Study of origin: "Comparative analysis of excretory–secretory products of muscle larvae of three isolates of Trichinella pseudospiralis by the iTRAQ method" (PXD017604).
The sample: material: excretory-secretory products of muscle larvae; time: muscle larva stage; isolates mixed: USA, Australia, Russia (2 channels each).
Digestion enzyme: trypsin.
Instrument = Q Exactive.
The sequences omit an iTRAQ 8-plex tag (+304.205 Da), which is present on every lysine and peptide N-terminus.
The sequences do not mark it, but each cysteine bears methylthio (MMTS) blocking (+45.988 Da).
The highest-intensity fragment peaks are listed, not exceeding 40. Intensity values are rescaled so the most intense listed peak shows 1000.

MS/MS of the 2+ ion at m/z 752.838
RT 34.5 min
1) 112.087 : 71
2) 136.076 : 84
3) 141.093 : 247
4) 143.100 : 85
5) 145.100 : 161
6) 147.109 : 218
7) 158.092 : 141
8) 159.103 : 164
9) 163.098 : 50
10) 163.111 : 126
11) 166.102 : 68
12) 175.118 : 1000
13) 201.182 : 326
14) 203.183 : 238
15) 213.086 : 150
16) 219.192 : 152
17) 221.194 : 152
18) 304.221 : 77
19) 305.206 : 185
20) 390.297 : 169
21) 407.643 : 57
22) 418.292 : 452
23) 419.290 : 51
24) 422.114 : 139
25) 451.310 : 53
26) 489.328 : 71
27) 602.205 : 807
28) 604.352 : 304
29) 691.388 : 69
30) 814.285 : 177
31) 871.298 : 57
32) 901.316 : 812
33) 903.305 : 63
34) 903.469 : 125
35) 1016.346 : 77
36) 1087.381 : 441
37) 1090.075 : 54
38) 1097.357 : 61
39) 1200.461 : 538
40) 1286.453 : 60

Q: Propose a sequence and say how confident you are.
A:
  IAN(deam)SPDYCDR (prob. 0.99)

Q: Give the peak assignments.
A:
mz,ion
175.118,y1
602.205,y4
814.285,y6
407.643,y6++
901.316,y7
1016.346,y8
1087.381,y9
418.292,b1
489.328,b2
604.352,b3
691.388,b4
903.469,b6
158.092,y1-NH3
422.114,y3-NH3
390.297,a1
213.086,int. PD
112.087,immonium R-NH3
136.076,immonium Y